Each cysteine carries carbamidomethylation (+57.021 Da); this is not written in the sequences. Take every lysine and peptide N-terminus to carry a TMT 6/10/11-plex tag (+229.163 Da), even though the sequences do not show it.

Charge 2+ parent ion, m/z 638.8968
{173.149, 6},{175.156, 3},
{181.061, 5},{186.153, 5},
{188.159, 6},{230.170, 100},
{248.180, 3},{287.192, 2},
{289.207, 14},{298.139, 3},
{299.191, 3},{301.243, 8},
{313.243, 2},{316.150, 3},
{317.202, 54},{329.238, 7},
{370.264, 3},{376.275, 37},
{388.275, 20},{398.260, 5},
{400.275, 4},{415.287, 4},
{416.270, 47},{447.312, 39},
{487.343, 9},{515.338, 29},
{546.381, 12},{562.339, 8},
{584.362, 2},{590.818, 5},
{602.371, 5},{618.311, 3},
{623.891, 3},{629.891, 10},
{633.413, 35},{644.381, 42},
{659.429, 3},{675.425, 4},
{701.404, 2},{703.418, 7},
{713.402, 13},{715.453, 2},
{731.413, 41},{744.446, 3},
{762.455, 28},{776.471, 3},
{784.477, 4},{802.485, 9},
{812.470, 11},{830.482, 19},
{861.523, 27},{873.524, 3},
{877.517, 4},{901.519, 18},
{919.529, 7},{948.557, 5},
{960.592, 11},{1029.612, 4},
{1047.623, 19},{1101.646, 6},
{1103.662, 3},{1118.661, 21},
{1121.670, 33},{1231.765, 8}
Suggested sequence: VATTIGEK
Match confidence: fairly confident, 90%
Formula: C51[13C]8H103N11[15N]2O17 | Theoretical neutral mass: 1275.7804 Da | Explained intensity: 26%
Marked peaks:
cleaved tag 230.170
a1 301.243
b1 329.238
y1 376.275
b2 400.275
y3 562.339
b4-H2O 584.362
b4 602.371
p-H2O 2+ 629.891
y4 675.425
b5 715.453
y5 776.471
a7 873.524
y6 877.517
b7 901.519
y7 948.557

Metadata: Digestion enzyme: trypsin. Analysis was carried out on Orbitrap Fusion Lumos.